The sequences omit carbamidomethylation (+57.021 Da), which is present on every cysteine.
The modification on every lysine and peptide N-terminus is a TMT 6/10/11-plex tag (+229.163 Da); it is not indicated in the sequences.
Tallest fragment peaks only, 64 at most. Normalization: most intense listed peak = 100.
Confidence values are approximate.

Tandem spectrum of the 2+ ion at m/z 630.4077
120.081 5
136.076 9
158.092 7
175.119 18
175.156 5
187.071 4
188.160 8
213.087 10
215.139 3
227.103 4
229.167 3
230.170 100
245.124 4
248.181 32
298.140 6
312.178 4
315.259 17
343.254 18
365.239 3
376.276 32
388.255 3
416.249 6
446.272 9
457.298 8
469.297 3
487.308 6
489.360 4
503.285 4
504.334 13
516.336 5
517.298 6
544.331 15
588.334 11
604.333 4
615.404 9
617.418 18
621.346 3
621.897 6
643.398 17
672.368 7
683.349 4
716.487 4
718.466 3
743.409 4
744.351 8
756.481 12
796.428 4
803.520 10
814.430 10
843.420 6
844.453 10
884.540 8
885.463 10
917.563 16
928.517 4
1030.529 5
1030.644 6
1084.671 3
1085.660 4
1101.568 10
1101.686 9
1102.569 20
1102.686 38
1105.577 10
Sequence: INSVLQK (prob. 99%)
Formula: C51[13C]8H104N12[15N]2O15 | Explained intensity: 47% | Bond coverage: 6 of 6 | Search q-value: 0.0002 | Measured neutral mass: 1258.801 Da | Order taken from the database: none
Ion assignments:
120.081 5 ?
136.076 9 ?
158.092 7 ?
175.119 18 ?
175.156 5 ?
187.071 4 ?
188.160 8 ?
213.087 10 ?
215.139 3 ?
227.103 4 ?
229.167 3 ?
230.170 100 intact tag
245.124 4 ?
248.181 32 ?
298.140 6 ?
312.178 4 ?
315.259 17 a1
343.254 18 b1
365.239 3 ?
376.276 32 y1
388.255 3 ?
416.249 6 ?
446.272 9 ?
457.298 8 b2
469.297 3 ?
487.308 6 y2-NH3
489.360 4 ?
503.285 4 ?
504.334 13 y2
516.336 5 a3
517.298 6 ?
544.331 15 b3
588.334 11 ?
604.333 4 ?
615.404 9 a4
617.418 18 y3
621.346 3 ?
621.897 6 p-NH3(2+)
643.398 17 b4
672.368 7 ?
683.349 4 ?
716.487 4 y4
718.466 3 ?
743.409 4 ?
744.351 8 ?
756.481 12 b5
796.428 4 ?
803.520 10 y5
814.430 10 ?
843.420 6 ?
844.453 10 ?
884.540 8 b6
885.463 10 ?
917.563 16 y6
928.517 4 ?
1030.529 5 ?
1030.644 6 ?
1084.671 3 ?
1085.660 4 ?
1101.568 10 ?
1101.686 9 ?
1102.569 20 ?
1102.686 38 ?
1105.577 10 ?

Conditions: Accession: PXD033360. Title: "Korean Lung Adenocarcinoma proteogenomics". The sample under study is from Homo sapiens. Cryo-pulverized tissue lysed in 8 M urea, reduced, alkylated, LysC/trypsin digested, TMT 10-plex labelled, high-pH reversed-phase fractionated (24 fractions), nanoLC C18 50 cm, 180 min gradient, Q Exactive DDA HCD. Experimental condition: material: lung tissue; clinical group: never-smoker lung adenocarcinoma without EGFR or ALK alteration; extract: tryptic peptides, high-pH reversed-phase fraction, global proteome; fraction: 24. Digestion enzyme: trypsin. The instrument in this experiment was Q Exactive; ions were fragmented by HCD.